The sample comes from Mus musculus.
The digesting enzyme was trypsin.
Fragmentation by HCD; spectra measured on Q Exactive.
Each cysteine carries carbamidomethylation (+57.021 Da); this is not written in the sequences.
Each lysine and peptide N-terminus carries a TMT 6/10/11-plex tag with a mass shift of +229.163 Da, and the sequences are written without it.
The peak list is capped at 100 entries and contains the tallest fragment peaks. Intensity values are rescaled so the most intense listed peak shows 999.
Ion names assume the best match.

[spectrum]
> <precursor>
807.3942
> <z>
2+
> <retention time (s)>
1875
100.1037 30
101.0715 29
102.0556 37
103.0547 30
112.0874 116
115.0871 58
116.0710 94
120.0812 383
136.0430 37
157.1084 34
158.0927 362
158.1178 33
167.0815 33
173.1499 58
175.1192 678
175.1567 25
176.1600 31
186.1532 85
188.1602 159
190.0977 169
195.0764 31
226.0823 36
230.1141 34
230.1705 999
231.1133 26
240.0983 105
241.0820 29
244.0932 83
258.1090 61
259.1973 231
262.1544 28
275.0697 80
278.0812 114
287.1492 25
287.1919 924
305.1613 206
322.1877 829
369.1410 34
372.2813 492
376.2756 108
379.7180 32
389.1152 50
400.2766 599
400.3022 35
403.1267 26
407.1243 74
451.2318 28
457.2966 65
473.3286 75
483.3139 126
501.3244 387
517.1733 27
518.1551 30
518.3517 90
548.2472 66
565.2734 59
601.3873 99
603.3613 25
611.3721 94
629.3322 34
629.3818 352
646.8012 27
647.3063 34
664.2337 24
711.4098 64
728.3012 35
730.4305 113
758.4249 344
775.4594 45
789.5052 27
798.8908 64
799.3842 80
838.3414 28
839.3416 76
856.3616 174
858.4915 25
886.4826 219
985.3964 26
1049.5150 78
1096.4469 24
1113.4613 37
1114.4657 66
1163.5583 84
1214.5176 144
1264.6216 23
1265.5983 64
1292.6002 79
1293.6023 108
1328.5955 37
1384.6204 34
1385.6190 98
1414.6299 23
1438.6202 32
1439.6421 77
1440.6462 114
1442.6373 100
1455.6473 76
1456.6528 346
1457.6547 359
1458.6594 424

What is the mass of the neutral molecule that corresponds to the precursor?
From (m/z − 1.00728) × 2 we get 1612.774 Da.

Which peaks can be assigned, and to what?
ion	m/z
y1 +R	175.1192
y2 +F	322.1877
y3 +E	451.2318
y4 +N	565.2734
y5 +M[Dioxidation]	728.3012
y6 +Q	856.3616
y7 +E	985.3964
y8 +Q	1113.4613
y9 +T	1214.5176
b1 +G	287.1919
b2 +I	400.2766
b3 +T	501.3244
b4 +Q	629.3818
b5 +E	758.4249
b6 +Q	886.4826
b7 +M[Dioxidation]	1049.5150
b8 +N	1163.5583
b9 +E	1292.6002
y1-H2O	157.1084
y1-NH3	158.0927
y2-NH3	305.1613
y4-NH3	548.2472
y6-NH3	839.3416
y8-NH3	1096.4469
b3-H2O	483.3139
b4-H2O	611.3721
a1	259.1973
a2	372.2813
a3	473.3286
a4	601.3873
a5	730.4305
a6	858.4915
int(NE-H2O)	226.0823
int(TQ)	230.1141
int(QE-H2O)	240.0983
int(NE)	244.0932
int(QE)	258.1090
int(M[Dioxidation]N)	278.0812
int(M[Dioxidation]NE-H2O)	389.1152
int(M[Dioxidation]NE)	407.1243
immonium Q	101.0715
immonium E	102.0556
immonium R-NH3	112.0874
immonium F	120.0812
cleaved tag	230.1705
b9 isotope	1293.6023

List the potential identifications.
GITQEQM[Dioxidation]NEFR (highly likely, 90%)

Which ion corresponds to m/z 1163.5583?
For m/z 1163.5583, the assignment is b8: the first 8 residues (GITQEQMN), charge 1+.

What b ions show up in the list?
b1, b2, b3, b4, b5, b6, b7, b8 and b9.

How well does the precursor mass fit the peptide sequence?
With a calculated m/z of 807.3932, the error comes to +1.3 ppm.

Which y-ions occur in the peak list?
y1, y2, y3, y4, y5, y6, y7, y8 and y9.